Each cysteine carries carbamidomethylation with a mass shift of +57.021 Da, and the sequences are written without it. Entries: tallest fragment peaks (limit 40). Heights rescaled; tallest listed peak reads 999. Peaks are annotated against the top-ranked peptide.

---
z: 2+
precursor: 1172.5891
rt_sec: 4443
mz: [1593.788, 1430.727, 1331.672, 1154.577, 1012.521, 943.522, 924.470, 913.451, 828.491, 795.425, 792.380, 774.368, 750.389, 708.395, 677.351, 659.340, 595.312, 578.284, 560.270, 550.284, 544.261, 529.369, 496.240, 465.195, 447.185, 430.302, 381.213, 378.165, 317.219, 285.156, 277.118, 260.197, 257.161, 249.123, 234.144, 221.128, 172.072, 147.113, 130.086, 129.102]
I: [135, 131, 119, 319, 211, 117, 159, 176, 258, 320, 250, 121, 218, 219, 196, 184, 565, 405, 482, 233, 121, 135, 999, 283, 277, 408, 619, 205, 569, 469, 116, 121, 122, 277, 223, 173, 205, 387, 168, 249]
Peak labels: 147.113 -> y1; 260.197 -> y2; 317.219 -> y3; 430.302 -> y4; 529.369 -> y5; 828.491 -> y8; 943.522 -> y9; 1331.672 -> y12; 1430.727 -> y13; 1593.788 -> y14; 172.072 -> b2; 285.156 -> b3; 750.389 -> b7; 913.451 -> b8; 1012.521 -> b9; 129.102 -> y1-18; 130.086 -> y1-17; 381.213 -> b4-17; 595.312 -> b6-18; 257.161 -> a3
Candidate peptides:
- NGLLTNHYVCEVDGQNVIGLK as its M+1 isotope (90%)
Modified residues: only the fixed ones | Theoretical neutral mass: 2342.1689 Da | Intensity explained: 49% | Bonds covered: 12 of 20 | Species: Homo sapiens

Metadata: The analysed material came from Homo sapiens. Experimental condition: material: colon tissue; method: LC-MS/MS, Q Exactive HF. Proteins were cut into peptides with trypsin. Fragmentation type: HCD.